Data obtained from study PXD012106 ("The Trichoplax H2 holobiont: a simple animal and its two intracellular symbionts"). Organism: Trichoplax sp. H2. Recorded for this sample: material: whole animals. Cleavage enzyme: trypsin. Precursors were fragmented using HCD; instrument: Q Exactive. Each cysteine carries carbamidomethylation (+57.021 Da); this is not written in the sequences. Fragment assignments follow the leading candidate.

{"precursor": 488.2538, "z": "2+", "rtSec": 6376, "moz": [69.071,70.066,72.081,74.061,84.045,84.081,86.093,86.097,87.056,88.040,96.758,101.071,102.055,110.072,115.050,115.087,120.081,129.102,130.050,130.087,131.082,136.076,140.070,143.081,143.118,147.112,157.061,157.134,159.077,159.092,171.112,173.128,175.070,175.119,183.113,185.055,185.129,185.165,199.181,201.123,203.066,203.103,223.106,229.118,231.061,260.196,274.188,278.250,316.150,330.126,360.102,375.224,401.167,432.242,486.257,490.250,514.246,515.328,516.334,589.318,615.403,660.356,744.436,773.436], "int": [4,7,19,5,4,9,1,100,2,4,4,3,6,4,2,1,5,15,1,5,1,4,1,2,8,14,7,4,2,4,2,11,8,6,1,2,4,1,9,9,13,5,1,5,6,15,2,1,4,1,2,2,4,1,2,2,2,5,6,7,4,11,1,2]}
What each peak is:
y1	147.112
y2	260.196
y3	375.224
y4	490.250
y5	589.318
y6	660.356
y7	773.436
b2	203.066
b3	316.150
b5	486.257
y1-H2O	129.102
y1-NH3	130.087
b2-H2O	185.055
a2	175.070
internal AV-CO	143.118
internal IA-CO	157.134
internal AV	171.112
internal IA	185.129
internal DI-CO	201.123
internal DI	229.118
internal DD	231.061
internal VDD	330.126
internal AVDD	401.167
Imm-V	72.081
Imm-K-NH3	84.081
Imm-L/I	86.097
Imm-D	88.040
Candidate: SDIAVDDIK
Probability correct: 99%
Modifications: none
Elemental formula: C41H70N10O17
Mass error: +1.0 ppm
Backbone bonds with an ion: 7 of 8
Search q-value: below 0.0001
Source protein: MAM domain-containing protein (TRIADDRAFT_64188, B3S5U0)
Observed mass: 974.493 Da